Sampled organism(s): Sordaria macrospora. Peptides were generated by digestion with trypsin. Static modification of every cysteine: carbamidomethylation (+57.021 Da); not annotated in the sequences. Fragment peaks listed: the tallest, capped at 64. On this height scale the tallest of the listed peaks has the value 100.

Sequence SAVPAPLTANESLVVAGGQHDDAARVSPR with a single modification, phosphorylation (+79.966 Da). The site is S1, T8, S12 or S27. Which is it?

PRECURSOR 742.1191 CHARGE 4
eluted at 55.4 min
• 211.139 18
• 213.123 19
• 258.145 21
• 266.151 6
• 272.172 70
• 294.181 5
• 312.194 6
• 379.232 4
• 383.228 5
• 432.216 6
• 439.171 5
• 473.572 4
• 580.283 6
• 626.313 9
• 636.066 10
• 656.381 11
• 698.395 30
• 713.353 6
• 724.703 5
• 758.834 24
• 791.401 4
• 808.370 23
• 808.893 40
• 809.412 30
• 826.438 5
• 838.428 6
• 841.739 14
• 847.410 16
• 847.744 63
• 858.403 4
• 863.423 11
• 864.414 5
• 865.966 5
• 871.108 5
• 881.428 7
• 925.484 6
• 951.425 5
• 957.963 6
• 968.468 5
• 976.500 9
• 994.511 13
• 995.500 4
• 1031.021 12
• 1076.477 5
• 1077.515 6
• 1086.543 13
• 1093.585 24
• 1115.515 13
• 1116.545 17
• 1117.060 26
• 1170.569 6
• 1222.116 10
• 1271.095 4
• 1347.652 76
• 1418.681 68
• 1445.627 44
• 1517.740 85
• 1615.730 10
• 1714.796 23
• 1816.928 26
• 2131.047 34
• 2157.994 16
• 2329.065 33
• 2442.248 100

It sits on S27: SAVPAPLTANESLVVAGGQHDDAARVS[+79.9663]PR. With the modification on S27 there is a fit to y14 2+ at 758.834, y13 at 1445.627 and y16 at 1714.796; with it on S12 there is not. Putting the modification on S27 matches y14 2+ at 758.834, y13 at 1445.627 and y16 at 1714.796; putting it on T8 does not. A fit to y14 2+ at 758.834, y13 at 1445.627 and y16 at 1714.796 is obtained with S27 and not with S1.

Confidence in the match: probable
Fragment ions: 258.145: b3, 266.151: internal-PAP, 272.172: y2, 294.181: internal-PLT-H2O, 312.194: internal-PLT, 379.232: internal-PAPL, 383.228: internal-APLT, 439.171: y3, 626.313: internal-PLTANE, 758.834: y14 2+, 808.370: y15 2+, 847.410: y24 3+, 951.425: y8, 957.963: y18 2+, 1116.545: y22-H3PO4 2+, 1347.652: b27 2+, 1418.681: y14-H3PO4, 1445.627: y13, 1517.740: y15-H3PO4, 1615.730: y15, 1714.796: y16, 1816.928: y18-H3PO4, 2131.047: y21-H3PO4, 2157.994: y20, 2442.248: y24-H3PO4